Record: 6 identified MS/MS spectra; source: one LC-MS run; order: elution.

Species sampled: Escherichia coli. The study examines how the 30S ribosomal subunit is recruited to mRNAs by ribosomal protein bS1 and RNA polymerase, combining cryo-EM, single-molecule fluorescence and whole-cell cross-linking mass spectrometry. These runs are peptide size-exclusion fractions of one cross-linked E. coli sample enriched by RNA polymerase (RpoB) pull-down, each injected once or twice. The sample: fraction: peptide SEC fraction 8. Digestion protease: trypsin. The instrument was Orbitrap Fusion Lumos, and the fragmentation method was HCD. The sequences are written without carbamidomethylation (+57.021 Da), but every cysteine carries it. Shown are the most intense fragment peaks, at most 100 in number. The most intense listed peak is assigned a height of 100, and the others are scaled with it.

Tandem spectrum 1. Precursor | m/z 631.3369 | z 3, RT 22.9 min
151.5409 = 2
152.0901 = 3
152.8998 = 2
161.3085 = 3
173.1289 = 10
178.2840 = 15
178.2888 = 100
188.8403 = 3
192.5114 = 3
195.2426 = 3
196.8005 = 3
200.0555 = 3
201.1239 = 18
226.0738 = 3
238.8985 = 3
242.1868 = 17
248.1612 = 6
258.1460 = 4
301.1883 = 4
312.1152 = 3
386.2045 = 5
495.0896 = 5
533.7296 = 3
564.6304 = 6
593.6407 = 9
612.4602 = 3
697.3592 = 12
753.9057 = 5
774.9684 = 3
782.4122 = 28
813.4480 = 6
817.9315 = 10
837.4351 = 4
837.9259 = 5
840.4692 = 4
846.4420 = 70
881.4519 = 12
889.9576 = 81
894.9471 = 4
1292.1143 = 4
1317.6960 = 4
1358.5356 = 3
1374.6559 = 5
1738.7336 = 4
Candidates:
  ISGAGIQESHVHDVTITK (90%)
Theoretical neutral mass: 1890.9799 Da | Neutral mass: 1890.989 Da
Peak assignments:
y17²⁺ 889.96
y16²⁺ 846.44
y14²⁺ 782.41
b2 201.12
y17-NH3²⁺ 881.45
y12²⁺ 697.36
y15²⁺ 817.93
a2 173.13
y17³⁺ 593.64
y7 813.45
y16³⁺ 564.63
y2 248.16
y13²⁺ 753.91
y16-NH3²⁺ 837.93
b5 386.20
y16-H2O²⁺ 837.44
b3 258.15

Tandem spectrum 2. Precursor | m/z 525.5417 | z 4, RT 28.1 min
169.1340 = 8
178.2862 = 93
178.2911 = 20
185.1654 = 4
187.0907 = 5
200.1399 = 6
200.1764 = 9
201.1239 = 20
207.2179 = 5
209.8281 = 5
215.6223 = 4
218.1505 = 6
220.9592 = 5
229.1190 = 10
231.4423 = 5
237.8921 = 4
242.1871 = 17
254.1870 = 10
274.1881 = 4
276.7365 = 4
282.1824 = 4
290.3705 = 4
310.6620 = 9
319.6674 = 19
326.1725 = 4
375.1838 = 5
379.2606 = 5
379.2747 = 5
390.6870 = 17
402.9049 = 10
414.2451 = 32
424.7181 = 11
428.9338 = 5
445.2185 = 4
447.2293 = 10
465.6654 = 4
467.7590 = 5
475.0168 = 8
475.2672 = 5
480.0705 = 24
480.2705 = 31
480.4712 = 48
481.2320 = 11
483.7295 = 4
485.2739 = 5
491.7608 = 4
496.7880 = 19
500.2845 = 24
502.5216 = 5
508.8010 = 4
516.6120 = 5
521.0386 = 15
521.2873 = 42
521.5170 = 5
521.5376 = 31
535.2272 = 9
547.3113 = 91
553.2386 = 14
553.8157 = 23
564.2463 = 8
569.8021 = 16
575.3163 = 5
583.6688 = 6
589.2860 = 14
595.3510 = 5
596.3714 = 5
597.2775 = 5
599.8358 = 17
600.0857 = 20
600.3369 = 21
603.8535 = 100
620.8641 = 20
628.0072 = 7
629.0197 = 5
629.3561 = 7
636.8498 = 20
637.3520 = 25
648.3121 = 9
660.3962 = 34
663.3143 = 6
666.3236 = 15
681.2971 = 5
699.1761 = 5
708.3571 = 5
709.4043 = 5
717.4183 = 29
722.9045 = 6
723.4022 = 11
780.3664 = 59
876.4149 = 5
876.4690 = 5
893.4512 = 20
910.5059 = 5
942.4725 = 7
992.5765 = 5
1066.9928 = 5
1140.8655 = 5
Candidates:
  VDHGGSINILTSHRPSPLAK (90%)
Theoretical neutral mass: 2098.1283 Da | Neutral mass: 2098.138 Da
Peak assignments:
y11²⁺ 603.85
y10²⁺ 547.31
b8 780.37
prec-NH3⁴⁺ 521.29
y12²⁺ 660.40
prec-NH3⁴⁺ isotope 521.54
y13²⁺ 717.42
y2-NH3 201.12
b9 893.45
y9²⁺ 496.79
b8²⁺ 390.69
prec-H2O⁴⁺ 521.04
b7 666.32
b6 553.24
y11³⁺ 402.90
b9²⁺ 447.23
b6-H2O 535.23
b7-H2O 648.31
y18³⁺ isotope 629.36
b18³⁺ 628.01
y2-H2O 200.14
y2 218.15
y18³⁺ 629.02
y6-NH3 595.35
y9 992.58
internal PLA 282.18

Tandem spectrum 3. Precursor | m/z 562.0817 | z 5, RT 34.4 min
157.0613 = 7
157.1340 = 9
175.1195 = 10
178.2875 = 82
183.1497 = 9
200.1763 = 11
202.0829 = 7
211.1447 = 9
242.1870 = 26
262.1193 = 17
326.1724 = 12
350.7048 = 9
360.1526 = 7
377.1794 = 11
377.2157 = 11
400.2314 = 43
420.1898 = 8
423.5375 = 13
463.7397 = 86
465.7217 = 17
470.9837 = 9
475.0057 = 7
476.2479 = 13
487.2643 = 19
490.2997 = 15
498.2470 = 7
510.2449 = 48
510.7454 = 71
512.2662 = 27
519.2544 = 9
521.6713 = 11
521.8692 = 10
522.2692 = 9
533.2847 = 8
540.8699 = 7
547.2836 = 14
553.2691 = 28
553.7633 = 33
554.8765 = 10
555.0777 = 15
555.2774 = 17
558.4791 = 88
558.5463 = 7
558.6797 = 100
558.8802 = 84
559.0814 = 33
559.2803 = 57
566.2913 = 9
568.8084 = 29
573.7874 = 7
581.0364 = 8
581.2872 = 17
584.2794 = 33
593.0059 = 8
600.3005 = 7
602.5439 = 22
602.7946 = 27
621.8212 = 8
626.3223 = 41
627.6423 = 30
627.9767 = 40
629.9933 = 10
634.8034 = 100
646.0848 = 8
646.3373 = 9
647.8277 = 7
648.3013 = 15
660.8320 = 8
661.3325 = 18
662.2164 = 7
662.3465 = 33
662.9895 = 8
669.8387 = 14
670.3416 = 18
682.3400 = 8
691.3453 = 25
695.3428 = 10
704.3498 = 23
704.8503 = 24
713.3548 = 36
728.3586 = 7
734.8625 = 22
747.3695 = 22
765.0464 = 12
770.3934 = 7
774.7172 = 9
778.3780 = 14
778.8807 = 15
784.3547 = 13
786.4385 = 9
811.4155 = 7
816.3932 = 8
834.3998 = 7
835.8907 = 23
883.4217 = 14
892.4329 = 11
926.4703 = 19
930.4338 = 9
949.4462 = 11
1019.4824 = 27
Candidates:
  SDNKRPLDPLDSSITFHVCHSPQR (99%)
Theoretical neutral mass: 2805.3617 Da | Neutral mass: 2805.372 Da
Peak assignments:
prec-NH3⁵⁺ 558.68
y10²⁺ 634.80
prec-H2O⁵⁺ 558.48
b8²⁺ 463.74
prec-NH3⁵⁺ isotope 558.88
y8²⁺ 510.75
prec-NH3⁵⁺ 3rd isotope 559.28
y3 400.23
b11²⁺ 626.32
y16³⁺ isotope 627.98
b13²⁺ 713.35
y9²⁺ 584.28
prec-NH3⁵⁺ 2nd isotope 559.08
y16³⁺ 627.64
b10²⁺ 568.81
b9²⁺ 512.27
y11²⁺ 691.35
b13-H2O²⁺ isotope 704.85
b13-H2O²⁺ 704.35
y14²⁺ 835.89
y12²⁺ 734.86
y4 487.26
b8 926.47
b12²⁺ isotope 670.34
y13²⁺ isotope 778.88
y7 883.42
b12²⁺ 669.84
y13²⁺ 778.38
b15³⁺ 547.28
y10³⁺ 423.54
y6 784.35
internal PLD 326.17
y22⁵⁺ 521.67
y15²⁺ 892.43
y22⁵⁺ isotope 521.87
y1 175.12
y13³⁺ 519.25
internal PL-CO 183.15
internal PL 211.14
y11-H2O²⁺ 682.34
b12-H2O²⁺ 660.83
b19³⁺ 728.36
b15-H2O²⁺ 811.42

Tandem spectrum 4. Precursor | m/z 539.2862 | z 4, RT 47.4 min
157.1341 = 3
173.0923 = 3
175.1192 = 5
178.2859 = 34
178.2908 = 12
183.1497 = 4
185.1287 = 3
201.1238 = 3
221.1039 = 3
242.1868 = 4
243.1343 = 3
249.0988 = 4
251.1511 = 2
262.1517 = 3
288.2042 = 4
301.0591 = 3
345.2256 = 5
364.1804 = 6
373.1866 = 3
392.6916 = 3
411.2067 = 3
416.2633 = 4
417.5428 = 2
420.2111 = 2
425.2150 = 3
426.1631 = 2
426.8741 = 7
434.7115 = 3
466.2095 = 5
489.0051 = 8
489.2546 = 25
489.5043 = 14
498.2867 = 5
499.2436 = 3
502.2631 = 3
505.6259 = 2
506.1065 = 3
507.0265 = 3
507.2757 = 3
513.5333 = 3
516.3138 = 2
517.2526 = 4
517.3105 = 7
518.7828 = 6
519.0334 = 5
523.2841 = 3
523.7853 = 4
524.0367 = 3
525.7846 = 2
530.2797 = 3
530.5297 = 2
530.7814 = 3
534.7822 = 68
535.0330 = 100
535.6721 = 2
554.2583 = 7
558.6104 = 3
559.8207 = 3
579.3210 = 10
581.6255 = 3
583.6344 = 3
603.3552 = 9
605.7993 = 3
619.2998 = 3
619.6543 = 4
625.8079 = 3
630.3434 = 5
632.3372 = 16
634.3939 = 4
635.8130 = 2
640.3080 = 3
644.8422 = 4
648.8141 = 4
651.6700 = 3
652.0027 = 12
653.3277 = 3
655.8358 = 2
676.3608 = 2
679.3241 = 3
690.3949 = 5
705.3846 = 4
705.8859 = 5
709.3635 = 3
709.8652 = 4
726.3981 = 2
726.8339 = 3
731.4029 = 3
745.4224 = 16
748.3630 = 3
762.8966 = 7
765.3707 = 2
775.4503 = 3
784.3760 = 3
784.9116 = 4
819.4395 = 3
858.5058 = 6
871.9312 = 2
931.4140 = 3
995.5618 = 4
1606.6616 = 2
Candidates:
  EHIHIDGM(+15.99)PLHIIDTAGLR (99%)
Theoretical neutral mass: 2153.1052 Da | Neutral mass: 2153.116 Da
Peak assignments:
prec-NH3⁴⁺ 535.03
prec-H2O⁴⁺ 534.78
a4 489.25
y6 632.34
y7 745.42
y11²⁺ 603.36
y14²⁺ 762.90
y5 517.31
b6-H2O²⁺ 364.18
y8 858.51
y3 345.23
y1 175.12
y13²⁺ isotope 705.89
y9²⁺ 498.29
b5 630.34
b8-H2O²⁺ 466.21
y13²⁺ 705.38
b4 517.25
y4 416.26
b11²⁺ 648.81
y2 288.20
b2-H2O 249.10
y9 995.56
y15²⁺ 819.44
b8-H2O 931.41
b4-H2O 499.24
y18⁴⁺ 507.03
y18⁴⁺ isotope 507.28
b7-H2O²⁺ 392.69
b6²⁺ 373.19
b7-H2O 784.38
prec-CH4SO⁴⁺ 523.28
internal TA 173.09
internal HI 251.15

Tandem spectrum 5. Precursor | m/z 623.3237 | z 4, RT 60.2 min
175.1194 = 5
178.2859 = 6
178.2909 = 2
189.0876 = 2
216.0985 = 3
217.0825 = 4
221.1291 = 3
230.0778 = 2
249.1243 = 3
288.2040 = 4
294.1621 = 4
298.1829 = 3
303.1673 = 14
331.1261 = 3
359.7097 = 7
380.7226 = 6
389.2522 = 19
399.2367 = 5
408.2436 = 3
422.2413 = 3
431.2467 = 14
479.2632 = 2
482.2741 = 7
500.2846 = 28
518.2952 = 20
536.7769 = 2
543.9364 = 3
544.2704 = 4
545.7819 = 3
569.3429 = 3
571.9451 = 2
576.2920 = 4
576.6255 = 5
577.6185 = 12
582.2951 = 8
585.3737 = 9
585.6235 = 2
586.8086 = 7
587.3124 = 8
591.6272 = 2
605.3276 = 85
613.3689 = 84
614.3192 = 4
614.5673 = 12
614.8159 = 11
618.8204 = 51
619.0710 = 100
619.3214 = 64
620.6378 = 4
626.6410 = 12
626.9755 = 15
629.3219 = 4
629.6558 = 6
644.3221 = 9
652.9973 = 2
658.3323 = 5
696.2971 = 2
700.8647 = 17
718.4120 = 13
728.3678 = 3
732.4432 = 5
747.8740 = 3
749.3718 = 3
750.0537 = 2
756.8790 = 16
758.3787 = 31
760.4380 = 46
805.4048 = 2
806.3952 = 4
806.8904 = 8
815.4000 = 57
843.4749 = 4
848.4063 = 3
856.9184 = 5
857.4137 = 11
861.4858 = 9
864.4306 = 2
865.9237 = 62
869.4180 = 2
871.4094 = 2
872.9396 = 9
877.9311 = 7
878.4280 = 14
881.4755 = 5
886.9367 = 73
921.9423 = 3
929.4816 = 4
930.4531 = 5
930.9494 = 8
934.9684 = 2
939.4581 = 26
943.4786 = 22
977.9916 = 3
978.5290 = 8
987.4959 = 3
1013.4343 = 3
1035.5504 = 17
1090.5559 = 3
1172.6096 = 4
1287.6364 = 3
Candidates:
  RIETLFTNDLDHGPYISETLR (99%)
Theoretical neutral mass: 2489.2551 Da | Neutral mass: 2489.266 Da
Peak assignments:
prec-NH3⁴⁺ 619.07
y5 605.33
b5 613.37
b15²⁺ 886.94
prec-NH3⁴⁺ isotope 619.32
y15²⁺ 865.92
y14²⁺ 815.40
prec-H2O⁴⁺ 618.82
b6 760.44
y13²⁺ 758.38
b4 500.28
y16²⁺ 939.46
b16²⁺ 943.48
y4 518.30
y3 389.25
y9 1035.55
y12²⁺ 700.86
b13²⁺ 756.88
y16³⁺ isotope 626.98
b15-NH3²⁺ 878.43
y5²⁺ 303.17
b7²⁺ 431.25
y6 718.41
y15³⁺ 577.62
y16³⁺ 626.64
y15-NH3²⁺ 857.41
b7 861.49
a5 585.37
y11²⁺ 644.32
y16-NH3²⁺ 930.95
y5-H2O 587.31
y14-NH3²⁺ 806.89
y8 978.53
b4-H2O 482.27
b15-H2O²⁺ 877.93
y6²⁺ 359.71
y10²⁺ 586.81
b16³⁺ isotope 629.66
b6²⁺ 380.72
y15-H2O²⁺ 856.92
a6 732.44
y1 175.12
y7 881.48
b3 399.24
b17³⁺ 658.33
y16-H2O²⁺ 930.45
b16³⁺ 629.32
y5-H2O²⁺ 294.16
y10 1172.61
internal SE 217.08
b7-H2O 843.47
y2 288.20
y14-H2O²⁺ 806.40
y14³⁺ isotope 544.27
internal FT 249.12
internal TND 331.13
b9²⁺ 545.78
b17-H2O²⁺ 977.99
y13-H2O²⁺ 749.37
b12²⁺ 728.37
internal TN 216.10
b9 1090.56
internal FT-CO 221.13
b7-H2O²⁺ 422.24
b13-H2O²⁺ 747.87
b5-H2O²⁺ 298.18
y17-NH3²⁺ 987.50
y11 1287.64
y14³⁺ 543.94
b9-H2O²⁺ 536.78
b14²⁺ 805.40
b8-H2O²⁺ 479.26
b16-NH3²⁺ 934.97
internal SE-CO 189.09
b15³⁺ 591.63
internal ND 230.08

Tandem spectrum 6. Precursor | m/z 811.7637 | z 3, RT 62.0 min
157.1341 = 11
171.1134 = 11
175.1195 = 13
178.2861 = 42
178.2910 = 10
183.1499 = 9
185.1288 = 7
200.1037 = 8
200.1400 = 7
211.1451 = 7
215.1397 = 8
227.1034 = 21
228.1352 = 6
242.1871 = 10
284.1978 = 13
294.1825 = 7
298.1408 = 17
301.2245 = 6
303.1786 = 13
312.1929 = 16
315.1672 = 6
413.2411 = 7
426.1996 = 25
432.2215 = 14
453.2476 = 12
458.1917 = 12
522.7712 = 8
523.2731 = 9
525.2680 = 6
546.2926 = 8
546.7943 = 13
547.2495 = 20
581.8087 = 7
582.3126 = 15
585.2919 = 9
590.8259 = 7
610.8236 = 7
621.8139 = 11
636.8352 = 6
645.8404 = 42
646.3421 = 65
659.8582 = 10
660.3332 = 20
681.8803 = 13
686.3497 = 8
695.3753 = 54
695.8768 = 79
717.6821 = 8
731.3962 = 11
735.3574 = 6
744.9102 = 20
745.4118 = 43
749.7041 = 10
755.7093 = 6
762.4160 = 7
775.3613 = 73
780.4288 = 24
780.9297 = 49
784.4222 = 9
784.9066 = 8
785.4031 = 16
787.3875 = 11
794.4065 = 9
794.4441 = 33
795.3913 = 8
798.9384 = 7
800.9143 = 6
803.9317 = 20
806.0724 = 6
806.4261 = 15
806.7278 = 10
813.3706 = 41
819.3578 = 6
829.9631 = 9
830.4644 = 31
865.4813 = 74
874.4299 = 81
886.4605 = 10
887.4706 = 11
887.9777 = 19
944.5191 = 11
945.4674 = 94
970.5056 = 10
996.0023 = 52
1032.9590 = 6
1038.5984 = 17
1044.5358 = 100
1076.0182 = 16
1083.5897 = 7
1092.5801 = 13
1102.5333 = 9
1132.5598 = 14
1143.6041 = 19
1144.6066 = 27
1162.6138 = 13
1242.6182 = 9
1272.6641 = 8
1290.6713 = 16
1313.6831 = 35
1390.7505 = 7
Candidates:
  TTHILEVAPEAQVVAVDIDEQR (99%)
Theoretical neutral mass: 2432.2547 Da | Neutral mass: 2432.269 Da
Peak assignments:
y9 1044.54
y8 945.47
y7 874.43
b8 865.48
y6 775.36
b12²⁺ isotope 646.34
b6 695.38
b12²⁺ 645.84
b7 794.44
b11-H2O 1144.61
internal PEAQ 426.20
b15²⁺ 780.43
internal PE 227.10
y5 660.33
b14²⁺ 744.91
y4 547.25
y10 1143.60
b17²⁺ isotope 887.98
internal APE 298.14
b12 1290.67
y3 432.22
b11 1162.61
y2 303.18
y1 175.12
b4 453.25
internal VA 171.11
b9-H2O 944.52
b17²⁺ 887.47
y9²⁺ isotope 523.27
b16²⁺ 829.96
y9²⁺ 522.77
internal AQ 200.10
b12-H2O 1272.66
b10²⁺ 546.29
y14²⁺ 784.91
internal QV-CO 200.14
internal LEVA 413.24
b11²⁺ 581.81
internal PEAQV 525.27
internal QV 228.14
b12-H2O²⁺ 636.84